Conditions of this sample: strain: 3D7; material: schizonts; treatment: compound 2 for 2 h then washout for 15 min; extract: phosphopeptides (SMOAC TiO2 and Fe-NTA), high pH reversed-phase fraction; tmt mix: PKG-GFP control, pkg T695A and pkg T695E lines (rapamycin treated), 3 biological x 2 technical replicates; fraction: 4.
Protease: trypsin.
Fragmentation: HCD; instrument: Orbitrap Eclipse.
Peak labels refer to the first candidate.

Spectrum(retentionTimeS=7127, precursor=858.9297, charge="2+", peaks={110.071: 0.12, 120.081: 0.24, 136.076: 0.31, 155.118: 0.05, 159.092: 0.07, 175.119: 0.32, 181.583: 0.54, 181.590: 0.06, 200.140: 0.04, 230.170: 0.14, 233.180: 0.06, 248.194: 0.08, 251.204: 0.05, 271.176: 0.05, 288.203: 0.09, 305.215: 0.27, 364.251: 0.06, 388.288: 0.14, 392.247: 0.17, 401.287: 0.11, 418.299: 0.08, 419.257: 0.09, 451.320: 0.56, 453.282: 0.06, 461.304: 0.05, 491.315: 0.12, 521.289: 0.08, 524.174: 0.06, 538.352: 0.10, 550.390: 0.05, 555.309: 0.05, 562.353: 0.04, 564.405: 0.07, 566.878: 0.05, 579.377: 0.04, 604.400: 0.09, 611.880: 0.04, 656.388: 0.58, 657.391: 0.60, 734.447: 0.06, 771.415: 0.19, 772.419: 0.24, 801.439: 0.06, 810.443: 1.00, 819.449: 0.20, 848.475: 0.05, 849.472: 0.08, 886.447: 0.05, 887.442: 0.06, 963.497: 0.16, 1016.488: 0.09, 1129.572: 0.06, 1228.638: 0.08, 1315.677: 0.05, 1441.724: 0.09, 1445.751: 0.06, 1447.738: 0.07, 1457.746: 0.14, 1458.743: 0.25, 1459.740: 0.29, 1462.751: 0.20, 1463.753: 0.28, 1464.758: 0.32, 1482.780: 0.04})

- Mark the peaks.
  159.092 [imm. W] | 175.119 [y1] | 271.176 [y2-NH3] | 288.203 [y2] | 305.215 [tag ion] | 364.251 [a1] | 392.247 [b1] | 401.287 [y3] | 491.315 [b2] | 604.400 [b3] | 656.388 [y5-H3PO4] | 771.415 [y6-H3PO4] | 848.475 [b5] | 886.447 [y7-H3PO4] | 963.497 [b6]

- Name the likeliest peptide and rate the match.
  [+304.2071]-SVIEDDWS[+79.9663]LIR (prob. 0.99)

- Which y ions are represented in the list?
  y1, y2 and y3.

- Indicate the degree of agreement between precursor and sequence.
  The error is -0.4 ppm relative to the theoretical m/z of 858.9301.